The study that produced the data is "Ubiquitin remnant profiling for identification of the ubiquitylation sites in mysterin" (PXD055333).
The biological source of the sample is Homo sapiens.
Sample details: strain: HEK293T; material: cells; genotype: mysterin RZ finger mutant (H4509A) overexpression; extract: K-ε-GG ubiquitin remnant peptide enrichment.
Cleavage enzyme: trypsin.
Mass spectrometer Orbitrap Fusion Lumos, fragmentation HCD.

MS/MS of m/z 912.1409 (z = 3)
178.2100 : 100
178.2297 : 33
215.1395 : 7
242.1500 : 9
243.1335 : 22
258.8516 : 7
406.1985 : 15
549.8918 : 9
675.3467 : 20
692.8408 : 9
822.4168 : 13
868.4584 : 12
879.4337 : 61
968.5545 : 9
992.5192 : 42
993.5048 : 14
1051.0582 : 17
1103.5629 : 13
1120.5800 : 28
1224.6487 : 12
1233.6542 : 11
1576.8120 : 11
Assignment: ELYIDPSK[GG]VDNLLQLGFTAQEAR
Probability: 90%
Alternative assignments: none found
Modified residues: a diglycine remnant of ubiquitin on K8; Formula: C121H192N32O40; Error: +1.3 ppm; Matched intensity: 54%; Bonds covered: 9 of 22; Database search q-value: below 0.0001; Residues the ladder does not order: E1-L2, I4-D5, P6-L12, T18-R23
Interpreted peaks:
215.1395	a2
242.1500	int. LQ
243.1335	b2
406.1985	b3
675.3467	y6
822.4168	y7
879.4337	y8
992.5192	y9
1051.0582	y18 2+
1103.5629	y10-NH3
1120.5800	y10
1233.6542	y11